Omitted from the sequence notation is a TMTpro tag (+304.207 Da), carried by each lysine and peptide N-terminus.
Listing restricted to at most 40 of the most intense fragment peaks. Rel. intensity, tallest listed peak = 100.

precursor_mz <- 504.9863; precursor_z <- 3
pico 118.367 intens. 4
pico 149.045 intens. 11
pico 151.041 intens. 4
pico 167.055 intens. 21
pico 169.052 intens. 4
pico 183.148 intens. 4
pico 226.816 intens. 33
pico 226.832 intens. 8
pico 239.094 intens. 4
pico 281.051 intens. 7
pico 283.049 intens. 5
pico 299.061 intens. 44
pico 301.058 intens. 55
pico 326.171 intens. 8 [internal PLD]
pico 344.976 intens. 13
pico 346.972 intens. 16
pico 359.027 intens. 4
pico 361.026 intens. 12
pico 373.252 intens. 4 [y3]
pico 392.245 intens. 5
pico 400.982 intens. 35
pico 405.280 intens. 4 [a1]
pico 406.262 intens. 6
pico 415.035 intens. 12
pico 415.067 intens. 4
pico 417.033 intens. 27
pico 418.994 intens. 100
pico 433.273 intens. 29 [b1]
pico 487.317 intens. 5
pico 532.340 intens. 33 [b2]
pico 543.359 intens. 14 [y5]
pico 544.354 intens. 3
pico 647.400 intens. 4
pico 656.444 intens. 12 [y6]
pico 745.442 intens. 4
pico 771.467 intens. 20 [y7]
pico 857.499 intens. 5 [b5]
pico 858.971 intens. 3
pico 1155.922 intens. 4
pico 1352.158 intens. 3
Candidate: QVPLDLGLVVR [99%]
Precursor mass error: +0.7 ppm; Matched intensity: 22%; Order not fixed by the main ion series: P3-L4, G7-L8, V9-R11

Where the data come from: Protease for the digest: trypsin. Instrument for these spectra: Orbitrap Fusion Lumos.